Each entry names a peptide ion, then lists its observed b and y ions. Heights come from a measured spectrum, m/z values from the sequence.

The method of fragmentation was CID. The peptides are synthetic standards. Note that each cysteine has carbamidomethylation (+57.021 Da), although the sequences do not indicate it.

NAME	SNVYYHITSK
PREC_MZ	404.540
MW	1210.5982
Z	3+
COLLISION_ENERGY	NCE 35
peak_mz | height | label
147.113 | 5 | y1
202.082 | 29 | b2
234.145 | 9 | y2
293.171 | 5 | y5(2+)
301.151 | 9 | b3
335.193 | 2 | y3
374.703 | 83 | y6(2+)
382.672 | 9 | b6(2+)
439.214 | 1 | b7(2+)
448.277 | 6 | y4
456.235 | 51 | y7(2+)
464.214 | 3 | b4
489.738 | 3 | b8(2+)
505.769 | 100 | y8(2+)
533.254 | 14 | b9(2+)
562.790 | 9 | y9(2+)
585.336 | 2 | y5
748.399 | 2 | y6
$$$$

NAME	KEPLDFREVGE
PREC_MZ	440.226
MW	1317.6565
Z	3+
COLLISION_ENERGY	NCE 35
peak_mz | height | label
148.060 | 6 | y1
205.082 | 14 | y2
292.158 | 2 | b5(2+)
304.150 | 1 | y3
365.692 | 3 | b6(2+)
368.685 | 6 | y6(2+)
426.198 | 2 | y7(2+)
443.743 | 1 | b7(2+)
468.282 | 2 | b4
508.264 | 3 | b8(2+)
557.798 | 100 | b9(2+)
583.309 | 5 | b5
586.309 | 29 | b10(2+)
589.294 | 3 | y5
730.377 | 1 | b6
736.362 | 1 | y6
$$$$

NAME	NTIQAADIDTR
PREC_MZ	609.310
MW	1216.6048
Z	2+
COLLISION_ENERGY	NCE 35
peak_mz | height | label
175.119 | 4 | y1
216.098 | 53 | b2
276.167 | 75 | y2
329.182 | 91 | b3
391.194 | 62 | y3
445.222 | 13 | y8(2+)
457.241 | 36 | b4
501.764 | 100 | y9(2+)
504.278 | 46 | y4
528.278 | 64 | b5
552.288 | 19 | y10(2+)
599.315 | 31 | b6
619.305 | 95 | y5
$$$$

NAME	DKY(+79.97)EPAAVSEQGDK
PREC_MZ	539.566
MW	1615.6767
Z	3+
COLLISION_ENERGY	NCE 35
peak_mz | height | label
244.129 | 2 | b2
262.140 | 2 | y2
288.635 | 1 | y5(2+)
319.161 | 4 | y3
332.151 | 9 | y6(2+)
357.131 | 4 | b5(2+)
381.685 | 30 | y7(2+)
392.649 | 25 | b6(2+)
417.204 | 21 | y8(2+)
428.168 | 50 | b7(2+)
447.220 | 14 | y4
452.722 | 1 | y9(2+)
477.702 | 100 | b8(2+)
487.159 | 7 | b3
501.249 | 12 | y10(2+)
521.218 | 51 | b9(2+)
565.770 | 2 | y11(2+)
576.262 | 18 | y5
585.739 | 6 | b10(2+)
616.201 | 3 | b4
649.769 | 6 | b11(2+)
663.294 | 81 | y6
678.279 | 5 | b12(2+)
687.285 | 2 | y12(2+)
713.254 | 1 | b5
735.793 | 7 | b13(2+)
751.332 | 2 | y13(2+)
762.363 | 22 | y7
784.291 | 20 | b6
833.400 | 14 | y8
855.328 | 25 | b7
904.437 | 1 | y9
954.397 | 4 | b8
$$$$

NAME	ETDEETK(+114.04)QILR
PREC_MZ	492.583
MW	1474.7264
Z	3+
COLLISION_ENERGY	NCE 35
peak_mz | height | label
175.119 | 5 | y1
201.147 | 2 | y3(2+)
265.176 | 7 | y4(2+)
288.203 | 52 | y2
386.245 | 32 | y5(2+)
401.287 | 44 | y3
436.769 | 25 | y6(2+)
474.201 | 4 | b7(2+)
475.167 | 20 | b4
501.291 | 7 | y7(2+)
529.346 | 100 | y4
565.812 | 4 | y8(2+)
594.773 | 1 | b9(2+)
604.210 | 1 | b5
623.325 | 13 | y9(2+)
651.315 | 2 | b10(2+)
673.849 | 2 | y10(2+)
705.257 | 2 | b6
$$$$

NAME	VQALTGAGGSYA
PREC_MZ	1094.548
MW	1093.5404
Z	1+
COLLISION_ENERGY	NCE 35
peak_mz | height | label
454.193 | 2 | y5
513.303 | 5 | b5
525.230 | 10 | y6
570.325 | 6 | b6
582.252 | 24 | y7
641.362 | 24 | b7
683.299 | 34 | y8
698.383 | 13 | b8
755.405 | 19 | b9
796.384 | 31 | y9
842.437 | 44 | b10
867.421 | 32 | y10
995.479 | 2 | y11
1005.500 | 100 | b11
$$$$

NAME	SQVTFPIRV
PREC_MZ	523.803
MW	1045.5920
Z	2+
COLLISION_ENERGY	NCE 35
peak_mz | height | label
216.098 | 67 | b2
274.187 | 8 | y2
315.166 | 41 | b3
316.200 | 5 | y5(2+)
387.271 | 1 | y3
416.214 | 24 | b4
465.264 | 30 | b8(2+)
480.287 | 1 | y8(2+)
484.324 | 90 | y4
563.282 | 20 | b5
631.393 | 48 | y5
732.440 | 100 | y6
773.419 | 5 | b7
831.509 | 78 | y7
$$$$

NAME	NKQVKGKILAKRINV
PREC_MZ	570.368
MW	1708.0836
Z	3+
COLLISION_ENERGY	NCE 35
peak_mz | height | label
186.106 | 2 | b3(2+)
243.145 | 13 | b2
251.161 | 2 | y4(2+)
315.208 | 1 | y5(2+)
328.198 | 1 | b6(2+)
345.213 | 1 | y3
371.204 | 10 | b3
392.245 | 5 | b7(2+)
407.269 | 9 | y7(2+)
448.787 | 5 | b8(2+)
463.811 | 13 | y8(2+)
470.272 | 5 | b4
501.314 | 10 | y4
505.329 | 24 | b9(2+)
527.858 | 12 | y9(2+)
540.848 | 16 | b10(2+)
556.369 | 20 | y10(2+)
598.367 | 3 | b5
604.896 | 2 | b11(2+)
620.417 | 29 | y11(2+)
629.409 | 20 | y5
655.389 | 1 | b6
669.951 | 54 | y12(2+)
682.946 | 1 | b12(2+)
700.446 | 34 | y6
733.980 | 100 | y13(2+)
739.488 | 11 | b13(2+)
783.484 | 10 | b7
796.510 | 4 | b14(2+)
798.028 | 7 | y14(2+)
813.531 | 18 | y7
926.615 | 7 | y8
1009.652 | 1 | b9
1111.731 | 1 | y10
$$$$

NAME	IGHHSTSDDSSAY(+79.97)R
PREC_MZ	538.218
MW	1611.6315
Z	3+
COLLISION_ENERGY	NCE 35
peak_mz | height | label
175.119 | 1 | y1
245.096 | 2 | y3(2+)
288.613 | 2 | y4(2+)
308.172 | 4 | b3
317.159 | 2 | b6(2+)
332.129 | 8 | y5(2+)
360.675 | 3 | b7(2+)
389.642 | 3 | y6(2+)
418.149 | 57 | y2
445.231 | 5 | b4
447.155 | 3 | y7(2+)
475.702 | 91 | b9(2+)
489.186 | 47 | y3
490.671 | 7 | y8(2+)
519.218 | 58 | b10(2+)
532.263 | 100 | b5
562.734 | 16 | b11(2+)
576.218 | 72 | y4
584.711 | 2 | y10(2+)
598.252 | 9 | b12(2+)
633.310 | 5 | b6
663.250 | 42 | y5
720.342 | 7 | b7
721.770 | 5 | y12(2+)
750.281 | 10 | y13(2+)
778.277 | 14 | y6
835.369 | 5 | b8
893.304 | 6 | y7
950.396 | 7 | b9
980.336 | 5 | y8
1037.428 | 1 | b10
$$$$

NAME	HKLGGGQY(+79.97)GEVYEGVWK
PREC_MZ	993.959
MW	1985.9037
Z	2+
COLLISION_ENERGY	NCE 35
peak_mz | height | label
333.192 | 32 | y2
379.245 | 4 | b3
432.261 | 4 | y3
436.267 | 1 | b4
489.282 | 58 | y4
493.288 | 14 | b5
505.253 | 1 | y8(2+)
533.764 | 6 | y9(2+)
550.310 | 33 | b6
618.325 | 24 | y5
678.368 | 17 | b7
685.300 | 16 | b12(2+)
747.819 | 5 | y12(2+)
749.822 | 20 | b13(2+)
776.329 | 3 | y13(2+)
778.332 | 17 | b14(2+)
781.388 | 64 | y6
804.840 | 9 | y14(2+)
827.867 | 27 | b15(2+)
861.382 | 4 | y15(2+)
880.456 | 100 | y7
921.398 | 54 | b8
925.430 | 48 | y16(2+)
978.419 | 4 | b9
1009.499 | 2 | y8
1066.520 | 25 | y9
1107.462 | 29 | b10
1206.530 | 60 | b11
1309.550 | 21 | y10
1369.594 | 29 | b12
1437.609 | 31 | y11
1494.630 | 17 | y12
1498.636 | 42 | b13
1551.652 | 21 | y13
1555.658 | 21 | b14
1608.673 | 46 | y14
1654.726 | 44 | b15
1721.757 | 84 | y15
1840.805 | 5 | b16
1849.852 | 1 | y16
$$$$

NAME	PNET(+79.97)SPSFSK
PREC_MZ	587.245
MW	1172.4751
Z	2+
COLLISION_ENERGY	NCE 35
peak_mz | height | label
212.103 | 5 | b2
234.145 | 2 | y2
326.669 | 1 | y6(2+)
341.146 | 6 | b3
381.213 | 2 | y3
468.245 | 2 | y4
481.697 | 2 | y8(2+)
522.160 | 3 | b4
538.718 | 100 | y9(2+)
565.298 | 21 | y5
652.330 | 26 | y6
833.344 | 2 | y7
962.387 | 3 | y8
1076.430 | 2 | y9
$$$$

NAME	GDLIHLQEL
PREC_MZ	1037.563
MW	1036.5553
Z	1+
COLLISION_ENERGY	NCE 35
peak_mz | height | label
389.203 | 1 | y3
502.287 | 2 | y4
536.283 | 33 | b5
639.346 | 41 | y5
649.367 | 80 | b6
752.430 | 8 | y6
777.425 | 67 | b7
865.514 | 24 | y7
906.468 | 100 | b8
$$$$